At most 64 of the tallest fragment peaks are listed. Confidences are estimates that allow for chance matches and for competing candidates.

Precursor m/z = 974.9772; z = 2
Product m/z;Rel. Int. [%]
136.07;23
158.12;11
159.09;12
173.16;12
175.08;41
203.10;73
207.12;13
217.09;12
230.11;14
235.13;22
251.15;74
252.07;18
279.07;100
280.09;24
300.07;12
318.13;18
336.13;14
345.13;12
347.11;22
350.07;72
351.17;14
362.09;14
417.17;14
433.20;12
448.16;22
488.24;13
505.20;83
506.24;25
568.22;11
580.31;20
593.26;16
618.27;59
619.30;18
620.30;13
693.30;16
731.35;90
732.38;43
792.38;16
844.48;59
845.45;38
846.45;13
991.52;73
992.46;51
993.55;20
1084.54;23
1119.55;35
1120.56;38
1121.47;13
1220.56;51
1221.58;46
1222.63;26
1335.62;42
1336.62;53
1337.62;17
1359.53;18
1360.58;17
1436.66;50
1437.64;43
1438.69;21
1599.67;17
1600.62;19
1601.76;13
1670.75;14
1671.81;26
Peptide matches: {"FMAYTDTQFILLGTGDR": "near certain"}
Error: -0.1 ppm
Share of listed intensity explained: 65%
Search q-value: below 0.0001
Neutral mass: 1947.940 Da
Annotation: 175.08 y1 +R, 347.11 y3 +GD, 448.16 y4 +T, 505.20 y5 +G, 618.27 y6 +L, 731.35 y7 +L, 844.48 y8 +I, 991.52 y9 +F, 1119.55 y10 +Q, 1220.56 y11 +T, 1335.62 y12 +D, 1436.66 y13 +T, 1599.67 y14 +Y, 1670.75 y15 +A, 279.07 b2 +FM, 350.07 b3 +A, 158.12 y1-NH3, 488.24 y5-NH3, 251.15 a2, 136.07 immonium Y, 351.17 b3 13C, 506.24 y5 13C, 619.30 y6 13C, 732.38 y7 13C, 845.45 y8 13C, 992.46 y9 13C, 1221.58 y11 13C, 1437.64 y13 13C, 1600.62 y14 13C

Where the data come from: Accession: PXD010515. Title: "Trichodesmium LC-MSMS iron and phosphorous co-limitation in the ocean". The sample was taken from Trichodesmium erythraeum IMS101. Sample details: strain: IMS101. The digesting enzyme was trypsin. Instrument of acquisition: Orbitrap Fusion. Fragment m/z values are accurate only to about 0.5.